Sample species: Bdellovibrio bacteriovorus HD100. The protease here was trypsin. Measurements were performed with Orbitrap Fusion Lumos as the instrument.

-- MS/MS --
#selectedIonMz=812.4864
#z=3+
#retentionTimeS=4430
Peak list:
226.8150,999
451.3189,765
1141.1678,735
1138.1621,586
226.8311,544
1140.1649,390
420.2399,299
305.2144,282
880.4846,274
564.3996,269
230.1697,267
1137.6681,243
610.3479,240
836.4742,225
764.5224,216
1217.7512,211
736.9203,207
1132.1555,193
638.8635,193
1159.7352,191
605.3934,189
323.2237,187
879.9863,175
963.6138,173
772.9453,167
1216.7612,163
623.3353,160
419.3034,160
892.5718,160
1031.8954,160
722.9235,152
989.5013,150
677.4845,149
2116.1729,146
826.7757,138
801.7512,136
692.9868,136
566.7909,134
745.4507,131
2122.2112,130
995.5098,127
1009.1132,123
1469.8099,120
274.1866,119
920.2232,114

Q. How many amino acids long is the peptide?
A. Number of residues: 14.

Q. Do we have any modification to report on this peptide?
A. Yes, record a TMTpro tag on the N-terminus, a TMTpro tag on K5 and a TMTpro tag on K14.

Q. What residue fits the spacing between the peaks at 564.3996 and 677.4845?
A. The separation is 113.0849, consistent with leucine or isoleucine (L/I) at residue mass 113.0841.

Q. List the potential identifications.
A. (+304.21)-DGFYK(+304.21)GPVAQSILK(+304.21)
Probability correct: 0.99

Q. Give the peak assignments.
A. 305.21 -> cleaved tag | 420.24 -> b_1 | 451.32 -> y_1 | 564.40 -> y_2 | 610.35 -> b_5++ | 638.86 -> b_6++ | 677.48 -> y_3 | 736.92 -> b_8++ | 764.52 -> y_4 | 836.47 -> b_10++ | 879.99 -> b_11++ | 880.48 -> b_11++ isotope | 892.57 -> y_5 | 963.61 -> y_6 | 1159.74 -> y_8 | 1216.76 -> y_9

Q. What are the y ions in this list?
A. y1, y2, y3, y4, y5, y6, y8 and y9.

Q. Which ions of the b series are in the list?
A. b1, b5, b6, b8, b10 and b11.

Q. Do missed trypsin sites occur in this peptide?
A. 1, namely after K5.